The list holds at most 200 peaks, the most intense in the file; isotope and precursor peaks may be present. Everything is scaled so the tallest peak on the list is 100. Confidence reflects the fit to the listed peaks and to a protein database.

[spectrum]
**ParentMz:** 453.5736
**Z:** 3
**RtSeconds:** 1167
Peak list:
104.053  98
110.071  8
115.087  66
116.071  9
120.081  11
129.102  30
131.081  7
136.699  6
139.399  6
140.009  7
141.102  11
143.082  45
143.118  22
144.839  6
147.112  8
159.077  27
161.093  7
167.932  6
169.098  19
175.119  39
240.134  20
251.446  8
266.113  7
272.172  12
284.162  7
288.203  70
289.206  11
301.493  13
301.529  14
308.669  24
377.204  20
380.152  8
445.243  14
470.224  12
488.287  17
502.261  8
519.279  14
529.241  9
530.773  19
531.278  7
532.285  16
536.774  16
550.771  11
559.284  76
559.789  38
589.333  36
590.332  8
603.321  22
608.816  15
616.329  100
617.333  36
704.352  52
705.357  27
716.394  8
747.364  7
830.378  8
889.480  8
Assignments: 175.119 is y1 +R | 288.203 is y2 +I | 488.287 is y4 +AE | 589.333 is y5 +T | 704.352 is y6 +D | 889.480 is y7 +K(cam) | 445.243 is y7²⁺ | 502.261 is y8²⁺ +N | 530.773 is y9²⁺ +G | 559.284 is y10²⁺ +G | 608.816 is y11²⁺ +V | 143.082 is b2 +AA | 550.771 is y10-NH3²⁺ | 115.087 is a2 | 289.206 is y2 isotope | 531.278 is y9²⁺ isotope | 559.789 is y10²⁺ isotope | 590.332 is y5 isotope | 705.357 is y6 isotope
Plausible peptides:
* AAVGGNK(cam)DTAEIR 90%
Elemental formula: C55H95N19O21 | Monoisotopic mass: 1357.6950 Da | Share of listed intensity explained: 46% | Backbone bonds with an ion: 10 of 12 | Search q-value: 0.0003

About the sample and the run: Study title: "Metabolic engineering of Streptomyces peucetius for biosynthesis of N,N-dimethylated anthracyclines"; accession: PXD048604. Species: Streptomyces peucetius subsp. caesius. The protease here was trypsin. Which instrument and fragmentation? Q Exactive HF and HCD.